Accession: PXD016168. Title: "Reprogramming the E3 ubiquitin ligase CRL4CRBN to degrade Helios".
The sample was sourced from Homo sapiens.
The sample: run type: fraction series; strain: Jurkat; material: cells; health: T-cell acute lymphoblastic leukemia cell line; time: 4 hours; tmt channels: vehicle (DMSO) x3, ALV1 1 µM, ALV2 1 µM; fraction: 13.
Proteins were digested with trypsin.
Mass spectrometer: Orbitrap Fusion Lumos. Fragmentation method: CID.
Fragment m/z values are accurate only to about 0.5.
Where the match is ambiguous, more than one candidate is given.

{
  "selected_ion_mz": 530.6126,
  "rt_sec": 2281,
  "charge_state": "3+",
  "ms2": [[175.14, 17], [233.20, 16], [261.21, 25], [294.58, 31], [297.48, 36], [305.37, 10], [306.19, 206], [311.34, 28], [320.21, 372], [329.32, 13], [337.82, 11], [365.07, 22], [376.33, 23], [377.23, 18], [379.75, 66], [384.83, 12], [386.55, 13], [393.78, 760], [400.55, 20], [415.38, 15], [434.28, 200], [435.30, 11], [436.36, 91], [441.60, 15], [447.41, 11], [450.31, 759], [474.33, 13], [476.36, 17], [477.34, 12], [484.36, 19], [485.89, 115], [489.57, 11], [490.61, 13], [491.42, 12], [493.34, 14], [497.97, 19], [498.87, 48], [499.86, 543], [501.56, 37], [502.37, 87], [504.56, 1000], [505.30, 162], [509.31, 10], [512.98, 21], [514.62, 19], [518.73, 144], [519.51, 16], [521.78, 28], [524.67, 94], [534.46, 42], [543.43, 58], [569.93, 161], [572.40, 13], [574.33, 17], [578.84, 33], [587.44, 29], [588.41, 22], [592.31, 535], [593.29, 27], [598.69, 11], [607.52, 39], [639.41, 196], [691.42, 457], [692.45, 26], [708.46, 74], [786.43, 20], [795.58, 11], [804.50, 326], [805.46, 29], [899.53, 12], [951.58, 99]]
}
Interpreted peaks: 434.28 y_4 | 505.30 y_5 +A | 592.31 y_6 +S | 691.42 y_7 +V | 804.50 y_8 +L | 951.58 y_9 +F | 502.37 b_3 +(+229.16)-ANS | 639.41 b_4 +H | 320.21 b_4²⁺ | 786.43 b_5 +F | 393.78 b_5²⁺ | 450.31 b_6²⁺ +L | 499.86 b_7²⁺ +V | 543.43 b_8²⁺ +S | 578.84 b_9²⁺ +A | 607.52 b_10²⁺ +G | 708.46 b_12²⁺ +SD | 534.46 b_8-H2O²⁺ | 569.93 b_9-H2O²⁺ | 524.67 prec-H2O³⁺ | 435.30 y_4 M+1 | 593.29 y_6 M+1 | 692.45 y_7 M+1 | 805.46 y_8 M+1
Peptide matches:
* (+229.16)-ANSHFLVSAGSDR, 99%
PTMs: a TMT 6/10/11-plex tag on the N-terminus
Calculated mass: 1588.8161 Da
Neutral mass: 1588.816 Da
Residues whose order the peaks leave open: A1-S3, S11-D12